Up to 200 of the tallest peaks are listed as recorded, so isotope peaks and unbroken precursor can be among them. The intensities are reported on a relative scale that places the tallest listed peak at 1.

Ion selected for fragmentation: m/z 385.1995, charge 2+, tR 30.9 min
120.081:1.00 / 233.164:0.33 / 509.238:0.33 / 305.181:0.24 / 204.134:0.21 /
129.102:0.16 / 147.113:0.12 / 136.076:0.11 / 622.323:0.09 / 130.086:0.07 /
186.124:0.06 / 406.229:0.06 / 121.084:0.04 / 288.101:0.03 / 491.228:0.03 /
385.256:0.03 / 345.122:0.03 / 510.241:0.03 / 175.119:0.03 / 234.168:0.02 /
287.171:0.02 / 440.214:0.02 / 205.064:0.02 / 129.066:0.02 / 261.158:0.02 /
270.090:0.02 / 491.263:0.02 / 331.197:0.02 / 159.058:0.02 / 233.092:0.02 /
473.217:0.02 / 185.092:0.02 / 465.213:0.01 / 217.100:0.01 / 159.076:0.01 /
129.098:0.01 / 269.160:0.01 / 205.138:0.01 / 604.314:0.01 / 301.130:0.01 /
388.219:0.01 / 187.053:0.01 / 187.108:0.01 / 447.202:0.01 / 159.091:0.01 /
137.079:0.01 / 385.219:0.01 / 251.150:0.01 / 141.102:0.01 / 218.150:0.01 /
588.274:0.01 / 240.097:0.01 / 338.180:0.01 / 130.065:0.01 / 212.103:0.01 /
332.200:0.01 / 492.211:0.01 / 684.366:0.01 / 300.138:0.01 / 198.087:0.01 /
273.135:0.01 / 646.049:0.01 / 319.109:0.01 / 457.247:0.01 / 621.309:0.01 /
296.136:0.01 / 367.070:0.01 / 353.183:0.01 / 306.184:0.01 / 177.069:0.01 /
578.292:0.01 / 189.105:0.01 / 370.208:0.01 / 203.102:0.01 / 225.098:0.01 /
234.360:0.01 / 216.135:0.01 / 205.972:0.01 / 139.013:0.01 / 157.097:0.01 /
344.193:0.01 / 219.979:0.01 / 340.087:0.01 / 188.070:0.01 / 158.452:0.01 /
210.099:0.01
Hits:
1) FICTTGK (0.99)
Modifications: none
Error: +0.6 ppm
Matched intensity: 84%
Backbone bonds with an ion: 6 of 6
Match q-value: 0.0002
Protein match: Green fluorescent protein (GFP, P42212)
Observed mass: 768.384 Da
Annotation:
120.081,immonium F
121.084,immonium F iso1
129.102,y1-H2O
130.086,y1-NH3
147.113,y1
159.076,int TG
177.069,int CT-CO
185.092,int TT-H2O
186.124,y2-H2O
187.053,int CT-H2O
187.108,y2-NH3
189.105,int IC-CO
203.102,int TT
204.134,y2
205.064,int CT
205.138,y2 iso1
217.100,int IC
233.164,a2
234.168,a2 iso1
261.158,b2
287.171,y3-H2O
305.181,y3
306.184,y3 iso1
388.219,y4-H2O
406.229,y4
447.202,b4-H2O
465.213,b4
491.228,y5-H2O
492.211,y5-NH3
509.238,y5
510.241,y5 iso1
604.314,y6-H2O
622.323,y6

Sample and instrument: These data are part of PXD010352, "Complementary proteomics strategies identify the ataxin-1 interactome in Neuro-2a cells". This one is from Mus musculus. The sample: strain: Neuro-2a; material: cell lysate pulldown; genotype: GFP-ataxin-1[85Q] expression; treatment: arsenite; dose: 300 uM; time: 1 h arsenite after 24 h transfection; extract: GFP-trap pulldown. Digestion was done with trypsin. Tandem mass spectra were obtained on Q Exactive.